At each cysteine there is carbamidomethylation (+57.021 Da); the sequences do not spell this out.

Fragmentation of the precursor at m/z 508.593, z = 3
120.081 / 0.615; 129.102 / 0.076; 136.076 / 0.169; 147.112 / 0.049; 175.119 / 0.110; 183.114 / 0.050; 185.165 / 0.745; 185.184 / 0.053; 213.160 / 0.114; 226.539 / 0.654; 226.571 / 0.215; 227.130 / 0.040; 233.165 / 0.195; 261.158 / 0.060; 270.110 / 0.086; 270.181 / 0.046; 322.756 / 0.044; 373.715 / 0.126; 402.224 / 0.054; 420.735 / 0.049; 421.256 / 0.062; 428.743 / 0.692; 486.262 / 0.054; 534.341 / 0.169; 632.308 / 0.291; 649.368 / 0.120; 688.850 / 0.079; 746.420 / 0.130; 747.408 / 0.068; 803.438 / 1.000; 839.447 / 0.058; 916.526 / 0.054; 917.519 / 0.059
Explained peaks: 175.119 y1 +R, 428.743 y6^2, 632.308 y9^2 +YED, 688.850 y10^2 +L, 261.158 b2 +FL, 839.447 y6-NH3, 233.165 a2, 120.081 imm. F, 136.076 imm. Y
Plausible peptides:
1. FLYEDPWERLR [near certain, 99%]
Modified residues: none; Monoisotopic mass: 1522.7569 Da

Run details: The sample was prepared from Fomitopsis pinicola. Cleaved with trypsin. The instrument in this experiment was Orbitrap Exploris 480.